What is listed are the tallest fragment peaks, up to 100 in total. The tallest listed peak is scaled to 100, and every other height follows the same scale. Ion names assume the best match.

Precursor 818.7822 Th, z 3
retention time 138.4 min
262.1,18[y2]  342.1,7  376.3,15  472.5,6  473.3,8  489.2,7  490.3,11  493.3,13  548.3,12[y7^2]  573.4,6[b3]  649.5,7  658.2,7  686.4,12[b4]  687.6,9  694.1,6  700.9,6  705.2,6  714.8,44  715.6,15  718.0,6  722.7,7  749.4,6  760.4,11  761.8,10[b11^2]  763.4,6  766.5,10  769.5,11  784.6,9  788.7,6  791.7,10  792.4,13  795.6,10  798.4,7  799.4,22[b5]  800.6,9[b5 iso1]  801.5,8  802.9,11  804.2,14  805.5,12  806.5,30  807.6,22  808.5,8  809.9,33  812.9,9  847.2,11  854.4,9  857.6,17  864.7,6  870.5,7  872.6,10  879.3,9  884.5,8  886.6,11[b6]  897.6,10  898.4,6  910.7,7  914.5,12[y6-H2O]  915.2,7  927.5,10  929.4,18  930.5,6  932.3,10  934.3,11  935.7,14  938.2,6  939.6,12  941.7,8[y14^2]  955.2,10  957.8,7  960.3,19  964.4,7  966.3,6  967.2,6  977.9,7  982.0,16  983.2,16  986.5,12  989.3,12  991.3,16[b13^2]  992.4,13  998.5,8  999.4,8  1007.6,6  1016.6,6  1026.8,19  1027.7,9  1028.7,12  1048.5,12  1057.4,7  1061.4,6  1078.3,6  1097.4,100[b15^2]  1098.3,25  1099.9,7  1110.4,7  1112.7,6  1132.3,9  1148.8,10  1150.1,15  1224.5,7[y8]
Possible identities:
#1 [TMT6plex]-LETILSLC[Carbamidomethyl]AEYTK[TMT6plex]PDSR	0.99
Formula: C102[13C]8H182N24[15N]2O34S | Theoretical neutral mass: 2453.3242 Da | Precursor error: +0.2 ppm | Bond coverage: 9 of 16 | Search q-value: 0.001 | Protein match: Pleckstrin homology-like domain family B member 2 (PHLDB2, Q86SQ0) | Protein positions: 450-466 | Protein's organism: Homo sapiens | Order not shown by the fragments: L1-T3, L7-A9, T12-K13, P14-D15, S16-R17

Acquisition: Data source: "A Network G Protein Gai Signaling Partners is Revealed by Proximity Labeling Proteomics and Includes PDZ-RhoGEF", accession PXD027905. Organism(s): Homo sapiens. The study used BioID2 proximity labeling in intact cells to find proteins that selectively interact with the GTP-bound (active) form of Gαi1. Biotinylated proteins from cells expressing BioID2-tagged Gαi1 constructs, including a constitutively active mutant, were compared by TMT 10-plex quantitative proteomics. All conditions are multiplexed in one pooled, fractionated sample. Reduction with DTT, chloroacetamide alkylation, trypsin digestion, C18 desalting, TMT10plex labeling, pooled, high-pH reversed-phase fractionation into 8 fractions; nano-LC C18 50 cm, Orbitrap Fusion, multinotch SPS-MS3 quantitation. The digesting enzyme was trypsin. The instrument was Orbitrap Fusion, and the fragmentation method was CID. Fragment tolerance: 0.5 m/z.